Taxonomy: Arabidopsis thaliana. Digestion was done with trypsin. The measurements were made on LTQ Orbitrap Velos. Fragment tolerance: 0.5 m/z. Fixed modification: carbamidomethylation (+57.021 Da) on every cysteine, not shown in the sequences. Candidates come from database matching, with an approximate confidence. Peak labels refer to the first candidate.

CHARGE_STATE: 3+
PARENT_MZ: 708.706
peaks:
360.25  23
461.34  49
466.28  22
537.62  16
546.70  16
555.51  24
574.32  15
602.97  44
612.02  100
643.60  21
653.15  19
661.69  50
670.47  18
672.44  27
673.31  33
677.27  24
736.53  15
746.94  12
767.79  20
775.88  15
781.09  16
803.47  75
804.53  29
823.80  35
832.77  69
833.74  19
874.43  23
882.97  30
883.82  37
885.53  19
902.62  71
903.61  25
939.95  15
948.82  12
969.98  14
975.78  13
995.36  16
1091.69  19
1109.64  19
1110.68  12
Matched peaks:
y3 +GQR 360.25
y4 +T 461.34
y5 +L 574.32
y7 +DN 803.47
y8 +V 902.62
y12^2+ 673.31
y17^2+ 948.82
b10 1109.64
b10^2+ 555.51
b11^2+ +I 612.02
b12^2+ +V 661.69
b14^2+ +DN 775.88
b15^2+ +L 832.77
b16^2+ +T 882.97
b18^2+ +GQ 975.78
y6-H2O 670.47
y8-NH3 885.53
b4-H2O 466.28
b11-H2O^2+ 602.97
y7 13C 804.53
y8 13C 903.61
b10 13C 1110.68
Best candidate: EVVRPPTDTNIVDNLTGQR
Estimated probability: 99%
Lower-ranked matches: none
Molecular formula: C89H150N28O32
Theoretical neutral mass: 2123.0971 Da
Intensity explained: 68%
Cleavages seen: 9 of 18
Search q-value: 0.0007
Precursor neutral mass: 2123.096 Da